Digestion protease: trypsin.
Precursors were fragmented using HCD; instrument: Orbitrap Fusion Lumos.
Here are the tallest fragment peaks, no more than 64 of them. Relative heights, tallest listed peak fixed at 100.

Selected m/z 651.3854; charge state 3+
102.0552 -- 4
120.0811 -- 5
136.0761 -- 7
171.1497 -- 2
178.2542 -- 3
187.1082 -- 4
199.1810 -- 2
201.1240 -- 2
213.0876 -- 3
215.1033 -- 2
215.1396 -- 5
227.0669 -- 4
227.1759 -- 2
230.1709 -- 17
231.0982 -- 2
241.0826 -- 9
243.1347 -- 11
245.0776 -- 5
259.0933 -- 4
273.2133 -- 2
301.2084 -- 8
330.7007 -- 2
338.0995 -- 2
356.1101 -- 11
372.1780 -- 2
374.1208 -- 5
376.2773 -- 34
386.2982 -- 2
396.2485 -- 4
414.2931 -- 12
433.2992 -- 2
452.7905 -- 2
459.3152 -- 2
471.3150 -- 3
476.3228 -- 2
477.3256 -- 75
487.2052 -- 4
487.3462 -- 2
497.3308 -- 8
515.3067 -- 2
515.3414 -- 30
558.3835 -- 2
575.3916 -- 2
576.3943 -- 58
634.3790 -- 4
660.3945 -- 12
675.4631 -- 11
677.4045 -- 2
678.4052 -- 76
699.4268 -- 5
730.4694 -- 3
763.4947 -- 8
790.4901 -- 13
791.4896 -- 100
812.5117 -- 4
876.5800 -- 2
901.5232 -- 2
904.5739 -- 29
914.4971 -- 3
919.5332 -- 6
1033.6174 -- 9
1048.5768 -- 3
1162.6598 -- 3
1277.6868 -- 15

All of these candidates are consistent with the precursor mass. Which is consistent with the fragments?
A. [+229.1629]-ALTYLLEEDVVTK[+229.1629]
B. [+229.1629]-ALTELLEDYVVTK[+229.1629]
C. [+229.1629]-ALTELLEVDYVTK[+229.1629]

[+229.1629]-ALTYLLEEDVVTK[+229.1629], option A.

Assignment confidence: high
Peak assignments: 102.0552: imm. E, 136.0761: imm. Y, 187.1082: int(DV-28), 199.1810: int(LL-28), 201.1240: int(VT), 215.1033: int(DV), 215.1396: int(LT), 227.0669: int(ED-18), 227.1759: int(LL), 230.1709: whole tag, 231.0982: int(EE-28), 241.0826: int(EE-18), 243.1347: int(LE), 245.0776: int(ED), 259.0933: int(EE), 273.2133: a1, 301.2084: b1, 356.1101: int(EED-18), 372.1780: int(LEE), 374.1208: int(EED), 376.2773: y1, 386.2982: a2, 414.2931: b2, 459.3152: y2-18, 477.3256: y2, 487.2052: int(LEED), 487.3462: a3, 497.3308: b3-18, 515.3414: b3, 558.3835: y3-18, 576.3943: y3, 660.3945: b4-18, 675.4631: y4, 678.4052: b4, 763.4947: a5, 790.4901: y5, 791.4896: b5, 876.5800: a6, 901.5232: y6-18, 904.5739: b6, 919.5332: y6, 1033.6174: b7, 1048.5768: y7, 1162.6598: b8, 1277.6868: b9